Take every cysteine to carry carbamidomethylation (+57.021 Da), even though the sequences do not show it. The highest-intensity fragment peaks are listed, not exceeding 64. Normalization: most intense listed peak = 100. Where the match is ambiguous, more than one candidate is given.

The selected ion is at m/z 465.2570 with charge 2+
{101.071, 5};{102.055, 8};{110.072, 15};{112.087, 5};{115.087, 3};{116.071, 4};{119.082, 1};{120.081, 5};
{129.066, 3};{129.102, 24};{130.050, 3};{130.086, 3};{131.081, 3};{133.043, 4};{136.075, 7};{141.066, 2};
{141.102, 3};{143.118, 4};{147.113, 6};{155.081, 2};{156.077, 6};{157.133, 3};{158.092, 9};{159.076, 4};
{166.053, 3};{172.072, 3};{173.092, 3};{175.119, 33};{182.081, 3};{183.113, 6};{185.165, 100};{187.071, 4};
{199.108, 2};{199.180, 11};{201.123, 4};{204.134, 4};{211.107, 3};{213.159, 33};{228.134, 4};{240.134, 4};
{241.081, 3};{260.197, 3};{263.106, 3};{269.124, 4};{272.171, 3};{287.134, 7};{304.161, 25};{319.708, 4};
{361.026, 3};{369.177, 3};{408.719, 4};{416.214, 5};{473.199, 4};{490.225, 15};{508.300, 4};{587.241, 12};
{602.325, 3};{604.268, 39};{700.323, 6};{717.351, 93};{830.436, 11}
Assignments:
m/z 175.119: y1
m/z 304.161: y2
m/z 490.225: y4
m/z 604.268: y5
m/z 717.351: y6
m/z 830.436: y7
m/z 213.159: b2
m/z 158.092: y1-NH3
m/z 287.134: y2-NH3
m/z 473.199: y4-NH3
m/z 587.241: y5-NH3
m/z 700.323: y6-NH3
m/z 185.165: a2
m/z 159.076: int GE-CO
m/z 172.072: int NG
m/z 187.071: int GE
m/z 228.134: int LN
m/z 102.055: imm(E)
m/z 112.087: imm(R-NH3)
Candidate: VILNGEER [secure]
Modified residues: none
Formula: C39H68N12O14
Precursor mass error: +1.8 ppm
Matched intensity: 69%
Protein: Dihydroxy-acid dehydratase (ilvD, Q31QL1)
Location: 153-160
Protein's organism: Synechococcus elongatus
Residues whose order the peaks leave open: G5-E6

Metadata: The sample comes from Synechococcus elongatus PCC 7942 = FACHB-805. Conditions of this sample: strain: PCC 7942; material: isolated thylakoid membranes; genotype: wild type; medium: BG11; treatment: growth light (40 µmol photons m-2 s-1); time: 14 days. The peptides result from digestion with trypsin. The data come from Q Exactive.